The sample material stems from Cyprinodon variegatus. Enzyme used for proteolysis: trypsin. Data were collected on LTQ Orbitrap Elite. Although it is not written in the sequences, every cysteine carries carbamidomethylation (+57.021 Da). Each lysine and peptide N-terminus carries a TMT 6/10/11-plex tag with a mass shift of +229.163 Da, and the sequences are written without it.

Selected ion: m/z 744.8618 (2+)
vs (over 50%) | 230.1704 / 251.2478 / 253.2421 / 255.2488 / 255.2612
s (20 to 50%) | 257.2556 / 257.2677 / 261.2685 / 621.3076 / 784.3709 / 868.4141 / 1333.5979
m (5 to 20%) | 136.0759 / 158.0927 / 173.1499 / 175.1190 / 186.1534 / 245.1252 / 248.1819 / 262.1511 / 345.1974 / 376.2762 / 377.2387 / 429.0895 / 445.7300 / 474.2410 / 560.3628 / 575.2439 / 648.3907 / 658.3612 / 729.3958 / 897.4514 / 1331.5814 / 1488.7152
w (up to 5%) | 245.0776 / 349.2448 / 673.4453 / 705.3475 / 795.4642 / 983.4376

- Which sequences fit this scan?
  FEDYLNSESR
Confidence: confident

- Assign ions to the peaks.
  230.1704,tag ion
621.3076,b3+
784.3709,b4+
868.4141,y7+
262.1511,y2+
175.1190,y1+
1488.7152,p+
136.0759,immonium Y
158.0927,y1-NH3+
897.4514,b5+
245.1252,y2-NH3+
377.2387,b1+
575.2439,y5-NH3+
349.2448,a1+
705.3475,y6+
983.4376,y8+

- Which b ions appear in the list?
  b1, b3, b4 and b5.

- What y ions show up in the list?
  y1, y2, y6, y7 and y8.

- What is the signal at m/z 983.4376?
  m/z 983.4376 is labelled y8+, which refers to the last 8 residues (DYLNSESR), charge 1+.